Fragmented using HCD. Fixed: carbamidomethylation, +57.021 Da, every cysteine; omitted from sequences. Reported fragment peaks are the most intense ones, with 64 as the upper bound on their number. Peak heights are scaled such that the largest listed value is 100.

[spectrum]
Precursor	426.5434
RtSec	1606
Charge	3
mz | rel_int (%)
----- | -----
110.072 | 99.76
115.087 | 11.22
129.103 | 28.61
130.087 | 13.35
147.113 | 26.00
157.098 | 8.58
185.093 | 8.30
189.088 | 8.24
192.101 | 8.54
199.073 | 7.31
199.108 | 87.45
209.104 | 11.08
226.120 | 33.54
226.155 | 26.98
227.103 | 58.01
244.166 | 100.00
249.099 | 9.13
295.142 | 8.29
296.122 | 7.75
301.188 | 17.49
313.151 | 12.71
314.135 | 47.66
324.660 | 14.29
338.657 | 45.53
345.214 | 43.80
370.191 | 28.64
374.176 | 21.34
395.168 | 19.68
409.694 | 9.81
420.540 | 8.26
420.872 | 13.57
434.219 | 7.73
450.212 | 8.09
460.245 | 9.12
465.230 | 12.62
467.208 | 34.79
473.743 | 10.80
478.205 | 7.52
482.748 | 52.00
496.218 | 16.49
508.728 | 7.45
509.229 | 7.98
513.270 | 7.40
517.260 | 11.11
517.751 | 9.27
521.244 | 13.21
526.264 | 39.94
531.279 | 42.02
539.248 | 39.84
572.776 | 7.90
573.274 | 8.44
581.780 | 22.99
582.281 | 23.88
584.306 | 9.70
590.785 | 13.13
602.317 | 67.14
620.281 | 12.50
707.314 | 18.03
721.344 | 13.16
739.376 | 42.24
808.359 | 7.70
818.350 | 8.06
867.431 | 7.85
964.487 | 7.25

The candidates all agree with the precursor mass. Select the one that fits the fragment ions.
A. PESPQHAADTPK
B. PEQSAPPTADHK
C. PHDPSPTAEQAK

(A)
How many b and y ions does each candidate match? 21 for A, 4 for B and 2 for C.

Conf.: almost certain, 99%
Matched peaks:
y2+: 244.166
immonium H: 110.072
a2+: 199.108
y6+: 602.317
b2+: 227.103
y9++: 482.748
b3+: 314.135
b6++: 338.657
y3+: 345.214
y7+: 739.376
y5+: 531.279
y10++: 526.264
b5+: 539.248
b9++: 467.208
internal-PQ: 226.120
y7++: 370.191
y1-H2O+: 129.103
y2-H2O+: 226.155
y1+: 147.113
y11-H2O++ M+1: 582.281
y11-H2O++: 581.780
b7++: 374.176
internal-HAAD: 395.168
p-NH3+++: 420.872
y1-NH3+: 130.087
y11++: 590.785
internal-SPQ: 313.151
internal-PQHAAD: 620.281
y10-H2O++: 517.260
internal-HA: 209.104
y9-H2O++: 473.743
b8++: 409.694
y6-H2O+: 584.306
y10-NH3++: 517.751
y4+: 460.245
internal-SP-CO: 157.098
internal-SP: 185.093
internal-SPQ-H2O: 295.142
p-H2O+++: 420.540
internal-SPQH: 450.212
b10-H2O++ M+1: 509.229
y8+: 867.431
b3-H2O+: 296.122
y8++: 434.219
b10-H2O++: 508.728
y5-H2O+: 513.270
y9+: 964.487